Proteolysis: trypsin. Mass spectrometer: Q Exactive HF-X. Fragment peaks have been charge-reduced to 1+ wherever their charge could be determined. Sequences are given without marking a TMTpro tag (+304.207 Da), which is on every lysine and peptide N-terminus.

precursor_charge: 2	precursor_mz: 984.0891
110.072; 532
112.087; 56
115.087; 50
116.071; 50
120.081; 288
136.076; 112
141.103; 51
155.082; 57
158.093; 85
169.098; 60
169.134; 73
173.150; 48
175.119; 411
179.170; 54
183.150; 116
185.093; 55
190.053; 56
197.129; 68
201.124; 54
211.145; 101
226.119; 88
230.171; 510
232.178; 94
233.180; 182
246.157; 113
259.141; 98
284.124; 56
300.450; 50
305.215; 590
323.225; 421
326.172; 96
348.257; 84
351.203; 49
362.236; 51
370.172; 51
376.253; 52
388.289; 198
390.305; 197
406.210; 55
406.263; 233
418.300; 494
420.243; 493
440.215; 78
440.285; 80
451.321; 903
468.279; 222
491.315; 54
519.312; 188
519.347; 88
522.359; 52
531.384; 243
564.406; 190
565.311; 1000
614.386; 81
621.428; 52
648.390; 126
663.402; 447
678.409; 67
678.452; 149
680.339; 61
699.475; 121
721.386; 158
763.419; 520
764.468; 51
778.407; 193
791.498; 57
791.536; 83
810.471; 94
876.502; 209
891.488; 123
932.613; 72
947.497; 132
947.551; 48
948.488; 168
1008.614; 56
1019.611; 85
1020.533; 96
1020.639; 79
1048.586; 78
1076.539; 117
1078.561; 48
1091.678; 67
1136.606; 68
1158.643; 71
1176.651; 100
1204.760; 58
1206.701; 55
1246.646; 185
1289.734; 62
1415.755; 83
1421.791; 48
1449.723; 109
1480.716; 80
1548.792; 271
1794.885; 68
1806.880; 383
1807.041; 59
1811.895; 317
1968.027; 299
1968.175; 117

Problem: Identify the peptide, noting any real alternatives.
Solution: TIEDLATQLNLK (confidence 99%)

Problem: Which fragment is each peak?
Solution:
305.215 → cleaved tag
406.263 → b1
451.321 → y1
519.347 → b2
564.406 → y2
648.390 → b3
678.452 → y3
763.419 → b4
791.536 → y4
876.502 → b5
1020.639 → y6
1048.586 → b7
1091.678 → y7
1158.643 → b8-H2O
1176.651 → b8
1204.760 → y8
1289.734 → b9